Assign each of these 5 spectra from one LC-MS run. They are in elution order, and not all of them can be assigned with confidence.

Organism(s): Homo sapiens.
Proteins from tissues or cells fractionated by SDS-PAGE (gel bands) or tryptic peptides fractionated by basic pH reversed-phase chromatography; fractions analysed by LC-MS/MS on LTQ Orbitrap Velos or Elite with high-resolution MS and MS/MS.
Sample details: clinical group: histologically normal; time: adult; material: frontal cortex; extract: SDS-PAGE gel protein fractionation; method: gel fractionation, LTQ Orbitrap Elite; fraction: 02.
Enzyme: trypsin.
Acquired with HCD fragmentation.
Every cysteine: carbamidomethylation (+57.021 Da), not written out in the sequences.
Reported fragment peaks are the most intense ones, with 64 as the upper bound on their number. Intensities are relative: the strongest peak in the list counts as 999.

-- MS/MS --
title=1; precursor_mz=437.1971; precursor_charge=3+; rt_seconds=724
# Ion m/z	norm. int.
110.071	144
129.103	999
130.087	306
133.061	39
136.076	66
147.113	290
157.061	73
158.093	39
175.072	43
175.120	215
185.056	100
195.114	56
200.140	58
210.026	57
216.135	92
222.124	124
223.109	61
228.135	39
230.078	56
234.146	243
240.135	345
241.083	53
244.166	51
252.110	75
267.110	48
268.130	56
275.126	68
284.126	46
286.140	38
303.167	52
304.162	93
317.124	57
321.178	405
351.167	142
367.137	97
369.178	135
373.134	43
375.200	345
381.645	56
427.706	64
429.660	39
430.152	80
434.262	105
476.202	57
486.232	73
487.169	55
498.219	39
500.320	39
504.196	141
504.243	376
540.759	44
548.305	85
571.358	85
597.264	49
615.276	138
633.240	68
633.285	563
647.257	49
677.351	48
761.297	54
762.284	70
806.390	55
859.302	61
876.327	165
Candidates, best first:
1) NN[+0.9840]HHEENISSK (weak)
2) N[+0.9840]NHHEENISSK (weak)
The doubt is over which residue is modified.
Protein match: Spectrin alpha chain, non-erythrocytic 1 (SPTAN1, Q13813)
Explained peaks (first sequence):
y1: 147.11
y2: 234.15
y3: 321.18
y4: 434.26
y5: 548.31
y6: 677.35
y7: 806.39
y9^2: 540.76
b2: 230.08
b3: 367.14
b4: 504.20
b5: 633.24
b5^2: 317.12
b6: 762.28
b6^2: 381.65
b7: 876.33
y1-18: 129.10
y1-17: 130.09
y2-18: 216.14
y3-18: 303.17
b4-17: 487.17
b6-17^2: 373.13
b7-17: 859.30
b7-18^2: 429.66
b7-17^2: 430.15
a4: 476.20
immonium H: 110.07

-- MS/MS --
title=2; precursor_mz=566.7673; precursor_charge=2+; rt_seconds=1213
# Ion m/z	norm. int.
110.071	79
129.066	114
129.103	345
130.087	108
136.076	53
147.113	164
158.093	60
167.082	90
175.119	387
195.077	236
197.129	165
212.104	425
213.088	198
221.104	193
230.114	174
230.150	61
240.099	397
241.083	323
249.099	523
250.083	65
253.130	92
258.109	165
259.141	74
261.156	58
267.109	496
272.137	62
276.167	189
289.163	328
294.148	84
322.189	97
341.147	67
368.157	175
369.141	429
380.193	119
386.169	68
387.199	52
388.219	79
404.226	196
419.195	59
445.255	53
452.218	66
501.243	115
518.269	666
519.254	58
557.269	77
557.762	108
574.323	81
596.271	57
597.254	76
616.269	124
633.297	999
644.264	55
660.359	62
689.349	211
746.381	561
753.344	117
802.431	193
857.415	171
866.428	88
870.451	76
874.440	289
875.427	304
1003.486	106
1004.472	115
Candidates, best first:
1) QEQIDNQTR with an M+1 precursor (strong)
Share of listed intensity explained: 51% | Protein match: Spectrin alpha chain, non-erythrocytic 1 (SPTAN1, Q13813)
Explained peaks:
y1: 175.12
y2: 276.17
y3: 404.23
y4: 518.27
y5: 633.30
y6: 746.38
y7: 874.44
y8: 1003.49
b2: 258.11
b3: 386.17
y1-17: 158.09
y2-17: 259.14
y3-17: 387.20
y4-17: 501.24
y5-17: 616.27
y7-17: 857.42
b2-18: 240.10
b2-17: 241.08
b3-18: 368.16
b3-17: 369.14
b5-18: 596.27
b5-17: 597.25
a2: 230.11
p-18^2: 557.27
p-17^2: 557.76

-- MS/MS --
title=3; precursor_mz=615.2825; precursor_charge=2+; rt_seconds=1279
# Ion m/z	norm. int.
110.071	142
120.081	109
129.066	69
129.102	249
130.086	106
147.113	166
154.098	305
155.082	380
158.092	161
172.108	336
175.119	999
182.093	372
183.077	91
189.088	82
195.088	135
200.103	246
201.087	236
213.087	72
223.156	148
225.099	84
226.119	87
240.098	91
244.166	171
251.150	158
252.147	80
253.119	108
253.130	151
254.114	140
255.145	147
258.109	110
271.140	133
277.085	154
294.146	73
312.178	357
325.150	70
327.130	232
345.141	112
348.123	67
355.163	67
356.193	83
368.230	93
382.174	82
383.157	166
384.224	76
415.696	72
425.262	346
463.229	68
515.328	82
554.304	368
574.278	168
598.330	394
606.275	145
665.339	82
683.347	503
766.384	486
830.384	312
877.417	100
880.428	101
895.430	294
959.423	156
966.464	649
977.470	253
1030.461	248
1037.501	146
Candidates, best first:
1) QAAEM[+15.9949]EELHR (very strong)
Share of listed intensity explained: 64%
Explained peaks:
y1: 175.12
y2: 312.18
y3: 425.26
y4: 554.30
y5: 683.35
y6: 830.38
y6^2: 415.70
y7: 959.42
y8: 1030.46
b2: 200.10
b3: 271.14
y1-17: 158.09
y5-18: 665.34
y6-64: 766.38
y7-64: 895.43
y8-64: 966.46
y9-64: 1037.50
b2-18: 182.09
b2-17: 183.08
b3-18: 253.13
b3-17: 254.11
b4-18: 382.17
b4-17: 383.16
a2: 172.11
p-18^2: 606.28
int AE: 201.09
int LH-28: 223.16
int LH: 251.15
int EM[+15.9949]: 277.09
int AEM[+15.9949]: 348.12
immonium H: 110.07

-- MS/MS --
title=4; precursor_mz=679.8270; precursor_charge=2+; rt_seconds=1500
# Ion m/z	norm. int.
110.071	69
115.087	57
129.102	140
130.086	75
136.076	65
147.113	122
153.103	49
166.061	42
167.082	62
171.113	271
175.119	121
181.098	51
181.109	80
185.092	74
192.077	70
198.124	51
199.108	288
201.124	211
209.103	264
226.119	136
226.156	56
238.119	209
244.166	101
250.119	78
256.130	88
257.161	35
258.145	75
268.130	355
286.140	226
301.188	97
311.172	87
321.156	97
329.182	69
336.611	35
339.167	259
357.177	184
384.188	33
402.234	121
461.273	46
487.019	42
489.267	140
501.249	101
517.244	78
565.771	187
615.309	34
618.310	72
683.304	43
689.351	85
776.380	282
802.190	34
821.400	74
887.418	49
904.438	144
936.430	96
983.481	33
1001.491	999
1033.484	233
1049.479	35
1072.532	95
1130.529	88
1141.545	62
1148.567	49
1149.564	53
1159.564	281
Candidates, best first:
1) TPSAPQSAESTGPK with an M+1 precursor (strong)
Share of listed intensity explained: 69% | Protein match: Ankyrin-3 (ANK3, Q12955)
Explained peaks:
y1: 147.11
y2: 244.17
y3: 301.19
y4: 402.23
y5: 489.27
y6: 618.31
y7: 689.35
y8: 776.38
y9: 904.44
y10: 1001.49
y10^2: 501.25
y11: 1072.53
y12: 1159.56
b2: 199.11
b3: 286.14
b4: 357.18
y1-18: 129.10
y1-17: 130.09
y2-18: 226.16
y9-17: 887.42
y10-18: 983.48
y12-18: 1141.55
b2-18: 181.10
b3-18: 268.13
b4-18: 339.17
a2: 171.11
a3: 258.15
a4: 329.18
int PS-18: 167.08
int PS: 185.09
int PQ-28: 198.12
int PQ: 226.12
int PSA-18: 238.12
int PSA: 256.13
int SAPQ: 384.19

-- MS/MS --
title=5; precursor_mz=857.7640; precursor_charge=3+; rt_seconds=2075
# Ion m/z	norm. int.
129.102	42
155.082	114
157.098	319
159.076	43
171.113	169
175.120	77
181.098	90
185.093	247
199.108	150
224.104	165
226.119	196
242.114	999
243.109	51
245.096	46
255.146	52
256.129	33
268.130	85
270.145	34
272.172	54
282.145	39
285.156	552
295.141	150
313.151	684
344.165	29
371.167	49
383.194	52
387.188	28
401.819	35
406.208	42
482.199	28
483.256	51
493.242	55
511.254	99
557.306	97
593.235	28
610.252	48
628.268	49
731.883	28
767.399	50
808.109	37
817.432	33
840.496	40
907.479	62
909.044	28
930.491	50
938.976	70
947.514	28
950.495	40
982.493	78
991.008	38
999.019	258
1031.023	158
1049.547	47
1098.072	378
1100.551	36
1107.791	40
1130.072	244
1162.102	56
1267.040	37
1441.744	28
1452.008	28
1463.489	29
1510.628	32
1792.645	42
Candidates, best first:
1) SPGAPTPSPM[+15.9949]VAQGTQTPHRPSTPR (very strong)
Share of listed intensity explained: 84% | Protein match: Protein bassoon (BSN, Q9UPA5)
Explained peaks:
y1: 175.12
y2: 272.17
y5: 557.31
y8: 947.51
y13^2: 731.88
y14^2: 767.40
y17^2: 938.98
y18^2: 982.49
y19^2: 1031.02
y21^2: 1130.07
b2: 185.09
b3: 242.11
b4: 313.15
b6: 511.25
y2-17: 255.15
y8-17: 930.49
y18-64^2: 950.50
y19-64^2: 999.02
y21-64^2: 1098.07
b3-18: 224.10
b4-18: 295.14
b6-18: 493.24
a2: 157.10
a4: 285.16
a6: 483.26
int PG: 155.08
int GT: 159.08
int VA: 171.11
int PT-18: 181.10
int PT: 199.11
int PGA: 226.12
int PM[+15.9949]: 245.10
int APT: 270.15
int PSP: 282.15
int PM[+15.9949]V: 344.17
int PTPS: 383.19